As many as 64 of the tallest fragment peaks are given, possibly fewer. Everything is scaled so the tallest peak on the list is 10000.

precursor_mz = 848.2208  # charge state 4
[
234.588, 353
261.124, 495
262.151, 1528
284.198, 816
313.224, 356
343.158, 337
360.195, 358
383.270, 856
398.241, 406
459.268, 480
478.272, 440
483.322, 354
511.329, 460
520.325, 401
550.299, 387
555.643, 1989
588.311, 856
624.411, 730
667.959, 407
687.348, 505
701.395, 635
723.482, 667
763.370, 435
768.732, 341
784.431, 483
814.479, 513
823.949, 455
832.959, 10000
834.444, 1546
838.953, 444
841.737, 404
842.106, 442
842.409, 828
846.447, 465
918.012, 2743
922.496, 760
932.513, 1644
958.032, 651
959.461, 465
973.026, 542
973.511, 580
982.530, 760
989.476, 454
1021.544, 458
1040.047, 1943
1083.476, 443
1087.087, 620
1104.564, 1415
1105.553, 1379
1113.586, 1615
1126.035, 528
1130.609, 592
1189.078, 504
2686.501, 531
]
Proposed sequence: IVAVIGAVVDVQFDEGLPPILNALEVQGRDSR
Confidence: probable, 90%
Molecular formula: C151H249N41O47
Monoisotopic mass: 3388.8355 Da
Matched intensity: 54%
Protein: ATP synthase F(1) complex catalytic subunit beta, mitochondrial (Atp5f1b, P56480)
Annotation:
[
234.588, 353 [n/a]
261.124, 495 [n/a]
262.151, 1528 [y2]
284.198, 816 [b3]
313.224, 356 [n/a]
343.158, 337 [n/a]
360.195, 358 [n/a]
383.270, 856 [b4]
398.241, 406 [n/a]
459.268, 480 [n/a]
478.272, 440 [n/a]
483.322, 354 [n/a]
511.329, 460 [n/a]
520.325, 401 [n/a]
550.299, 387 [n/a]
555.643, 1989 [y15(3+)]
588.311, 856 [n/a]
624.411, 730 [b7]
667.959, 407 [n/a]
687.348, 505 [n/a]
701.395, 635 [n/a]
723.482, 667 [b8]
763.370, 435 [n/a]
768.732, 341 [n/a]
784.431, 483 [y14(2+)]
814.479, 513 [n/a]
823.949, 455 [y15-18(2+)]
832.959, 10000 [y15(2+)]
834.444, 1546 [n/a]
838.953, 444 [n/a]
841.737, 404 [n/a]
842.106, 442 [n/a]
842.409, 828 [n/a]
846.447, 465 [n/a]
918.012, 2743 [y17(2+)]
922.496, 760 [n/a]
932.513, 1644 [n/a]
958.032, 651 [n/a]
959.461, 465 [n/a]
973.026, 542 [n/a]
973.511, 580 [n/a]
982.530, 760 [y18(2+)]
989.476, 454 [n/a]
1021.544, 458 [n/a]
1040.047, 1943 [y19(2+)]
1083.476, 443 [n/a]
1087.087, 620 [n/a]
1104.564, 1415 [y20-18(2+)]
1105.553, 1379 [n/a]
1113.586, 1615 [y20(2+)]
1126.035, 528 [n/a]
1130.609, 592 [y10]
1189.078, 504 [n/a]
2686.501, 531 [n/a]
]

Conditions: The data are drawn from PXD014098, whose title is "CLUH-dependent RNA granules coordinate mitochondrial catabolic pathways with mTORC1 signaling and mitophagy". The sample is from Mus musculus. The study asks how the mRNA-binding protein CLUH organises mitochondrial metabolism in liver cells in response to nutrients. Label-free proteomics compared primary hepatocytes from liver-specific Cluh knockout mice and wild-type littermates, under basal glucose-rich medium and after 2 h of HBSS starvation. Sample conditions: material: primary hepatocytes; genotype: liver-specific Cluh knockout. Proteins were cut into peptides with trypsin. Instrument: Q Exactive (fragmentation by HCD).